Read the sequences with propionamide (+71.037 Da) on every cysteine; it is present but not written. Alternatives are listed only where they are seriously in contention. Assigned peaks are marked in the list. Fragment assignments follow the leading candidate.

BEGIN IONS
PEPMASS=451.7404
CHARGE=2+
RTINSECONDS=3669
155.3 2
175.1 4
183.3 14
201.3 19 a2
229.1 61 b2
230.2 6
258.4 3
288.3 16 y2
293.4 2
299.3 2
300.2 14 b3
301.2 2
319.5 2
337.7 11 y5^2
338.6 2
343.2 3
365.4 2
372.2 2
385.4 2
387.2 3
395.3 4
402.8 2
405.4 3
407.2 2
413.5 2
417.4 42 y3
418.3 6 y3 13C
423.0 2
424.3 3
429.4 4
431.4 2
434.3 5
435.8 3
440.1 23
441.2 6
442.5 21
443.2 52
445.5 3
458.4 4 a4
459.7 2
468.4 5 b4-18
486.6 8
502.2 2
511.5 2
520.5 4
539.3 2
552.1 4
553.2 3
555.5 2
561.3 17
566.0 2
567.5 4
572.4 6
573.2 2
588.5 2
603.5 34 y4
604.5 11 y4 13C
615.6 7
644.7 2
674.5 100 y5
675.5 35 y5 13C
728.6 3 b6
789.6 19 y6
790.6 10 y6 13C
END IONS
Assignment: IDAWELR - secure
Mods: none | Calculated mass: 901.4658 Da | Intensity explained: 60% | Bond coverage: 6 of 6 | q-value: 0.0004 | Taxon: Homo sapiens | Termini: one end was not made by the enzyme | Residues the ladder does not order: none

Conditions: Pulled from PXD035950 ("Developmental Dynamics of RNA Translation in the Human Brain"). The material is from Homo sapiens. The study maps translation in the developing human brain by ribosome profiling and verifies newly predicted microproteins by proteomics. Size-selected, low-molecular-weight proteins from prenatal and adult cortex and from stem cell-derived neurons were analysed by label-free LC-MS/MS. The sample: material: neurons. The digest was prepared with trypsin. MS/MS on LTQ Orbitrap Velos, fragmentation by CID. Expect fragment mass errors of up to 0.5 m/z.